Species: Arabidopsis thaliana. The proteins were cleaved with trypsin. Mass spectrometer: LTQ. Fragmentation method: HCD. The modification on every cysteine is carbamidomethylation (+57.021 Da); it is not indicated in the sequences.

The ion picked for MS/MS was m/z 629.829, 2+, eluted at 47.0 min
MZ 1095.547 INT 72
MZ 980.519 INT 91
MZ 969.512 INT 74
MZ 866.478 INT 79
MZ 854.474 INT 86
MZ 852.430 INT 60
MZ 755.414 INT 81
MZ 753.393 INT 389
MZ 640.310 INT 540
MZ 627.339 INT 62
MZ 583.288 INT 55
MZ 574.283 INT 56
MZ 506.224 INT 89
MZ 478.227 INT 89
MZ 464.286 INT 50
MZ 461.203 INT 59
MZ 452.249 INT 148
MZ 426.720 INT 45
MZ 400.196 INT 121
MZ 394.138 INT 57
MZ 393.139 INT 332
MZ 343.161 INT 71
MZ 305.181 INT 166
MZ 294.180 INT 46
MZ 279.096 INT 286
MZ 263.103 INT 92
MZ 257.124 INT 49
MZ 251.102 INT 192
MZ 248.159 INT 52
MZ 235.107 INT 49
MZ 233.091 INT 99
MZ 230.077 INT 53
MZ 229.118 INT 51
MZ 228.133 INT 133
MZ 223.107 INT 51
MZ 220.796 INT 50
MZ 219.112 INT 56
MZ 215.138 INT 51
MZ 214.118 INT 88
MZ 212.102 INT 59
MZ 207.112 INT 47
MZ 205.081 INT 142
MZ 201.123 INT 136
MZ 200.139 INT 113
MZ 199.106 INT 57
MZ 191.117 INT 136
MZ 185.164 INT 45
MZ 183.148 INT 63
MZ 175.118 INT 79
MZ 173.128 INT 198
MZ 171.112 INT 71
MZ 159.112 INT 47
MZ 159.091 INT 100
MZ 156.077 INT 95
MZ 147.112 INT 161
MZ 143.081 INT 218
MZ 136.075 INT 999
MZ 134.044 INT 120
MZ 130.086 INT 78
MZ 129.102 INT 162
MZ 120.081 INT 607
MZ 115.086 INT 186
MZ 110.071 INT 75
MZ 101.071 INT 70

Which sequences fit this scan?
AAFDVQYGLFK [99%]

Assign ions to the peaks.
{"101.071": "imm Q", "115.086": "a(2)", "120.081": "imm F", "129.102": "y(1)-H2O", "130.086": "y(1)-NH3", "136.075": "imm Y", "143.081": "b(2)", "147.112": "y(1)", "294.180": "y(2)", "343.161": "DVQ internal", "464.286": "y(4)", "755.414": "y(6)", "854.474": "y(7)", "969.512": "y(8)"}
Looks chimeric with: YDNLIGMFGTK, charge 2, m/z 629.81; its peaks: y(2) 248.159, b(2) 279.096, y(3) 305.181, b(3) 393.139, y(4) 452.249, b(4) 506.224, y(5) 583.288, y(6) 640.310, y(7) 753.393, y(8) 866.478, y(9) 980.519, y(10) 1095.547